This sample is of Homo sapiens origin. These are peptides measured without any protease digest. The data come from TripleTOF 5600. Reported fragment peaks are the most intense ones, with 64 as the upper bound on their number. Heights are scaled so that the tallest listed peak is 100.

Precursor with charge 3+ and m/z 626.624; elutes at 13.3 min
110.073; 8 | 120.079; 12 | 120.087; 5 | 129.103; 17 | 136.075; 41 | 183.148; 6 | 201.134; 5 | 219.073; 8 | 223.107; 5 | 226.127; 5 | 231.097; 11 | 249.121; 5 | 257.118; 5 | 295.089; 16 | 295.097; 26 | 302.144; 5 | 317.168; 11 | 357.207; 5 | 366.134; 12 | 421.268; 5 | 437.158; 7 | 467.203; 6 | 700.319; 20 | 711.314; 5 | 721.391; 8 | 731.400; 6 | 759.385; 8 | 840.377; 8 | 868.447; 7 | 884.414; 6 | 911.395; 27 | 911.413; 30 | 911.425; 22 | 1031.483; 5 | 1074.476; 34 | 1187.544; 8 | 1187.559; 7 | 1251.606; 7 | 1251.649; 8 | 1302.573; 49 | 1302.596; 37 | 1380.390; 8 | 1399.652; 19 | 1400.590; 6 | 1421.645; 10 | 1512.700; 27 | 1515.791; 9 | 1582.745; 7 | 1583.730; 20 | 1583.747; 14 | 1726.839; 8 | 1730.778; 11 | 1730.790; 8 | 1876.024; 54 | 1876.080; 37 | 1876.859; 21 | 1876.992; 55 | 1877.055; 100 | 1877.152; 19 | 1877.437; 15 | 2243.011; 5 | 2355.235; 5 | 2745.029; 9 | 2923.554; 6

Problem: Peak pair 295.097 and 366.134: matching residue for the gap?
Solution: Gap: 71.037 | Match: alanine (A) | Residue mass: 71.037

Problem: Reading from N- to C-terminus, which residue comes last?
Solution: Glutamate, symbol E.

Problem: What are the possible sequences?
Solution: GSRHGSEEAYIDPIAM(+15.99)E
Match confidence: confident

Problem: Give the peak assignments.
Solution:
1302.573: b(12)
136.075: imm Y
1074.476: b(10)
911.395: b(9)
1512.700: b(14)
295.097: y(2)
700.319: b(13)(2+)
1399.652: b(13)
1583.747: b(15)
366.134: y(3)
231.097: y(2)-64
1730.778: b(16)
1187.544: b(11)
110.073: imm H
840.377: b(8)
711.314: b(7)

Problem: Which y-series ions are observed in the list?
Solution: y2 and y3.

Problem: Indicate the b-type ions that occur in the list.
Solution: b7, b8, b9, b10, b11, b12, b13, b14, b15 and b16.

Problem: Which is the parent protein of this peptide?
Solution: Linker for activation of T-cells family member 2 (LAT2, Q9GZY6), residues 101 to 117.

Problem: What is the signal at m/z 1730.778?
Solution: At m/z 1730.778 the ion is b(16), which denotes the first 16 residues (GSRHGSEEAYIDPIAM), charge 1+.